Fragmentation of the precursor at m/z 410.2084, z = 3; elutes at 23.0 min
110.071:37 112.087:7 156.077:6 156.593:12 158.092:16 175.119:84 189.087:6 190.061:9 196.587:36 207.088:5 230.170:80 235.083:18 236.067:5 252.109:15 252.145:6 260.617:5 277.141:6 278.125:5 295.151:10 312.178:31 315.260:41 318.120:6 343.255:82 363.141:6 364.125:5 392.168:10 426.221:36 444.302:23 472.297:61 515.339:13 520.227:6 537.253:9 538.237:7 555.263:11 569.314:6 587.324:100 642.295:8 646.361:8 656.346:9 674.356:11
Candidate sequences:
1. (tmt)-LEDSENHR | confident
Modifications: a TMT 6/10/11-plex tag on the N-terminus
Share of listed intensity explained: 82%
Backbone bonds with an ion: 7 of 7
Order taken from the database: none
Peak assignments: 175.119 is y(1), 312.178 is y(2), 156.593 is y(2)++, 426.221 is y(3), 555.263 is y(4), 642.295 is y(5), 343.255 is b(1), 472.297 is b(2), 587.324 is b(3), 674.356 is b(4), 158.092 is y(1)-NH3, 295.151 is y(2)-NH3, 537.253 is y(4)-H2O, 538.237 is y(4)-NH3, 569.314 is b(3)-H2O, 656.346 is b(4)-H2O, 315.260 is a(1), 444.302 is a(2), 646.361 is a(4), 252.109 is internal-NH, 110.071 is immonium H, 112.087 is immonium R-NH3, 230.170 is cleaved tag

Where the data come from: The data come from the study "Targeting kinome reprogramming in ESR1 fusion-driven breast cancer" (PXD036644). The study's record names Homo sapiens and Mus musculus. Protease: trypsin. Spectra were recorded on LTQ Orbitrap using HCD fragmentation.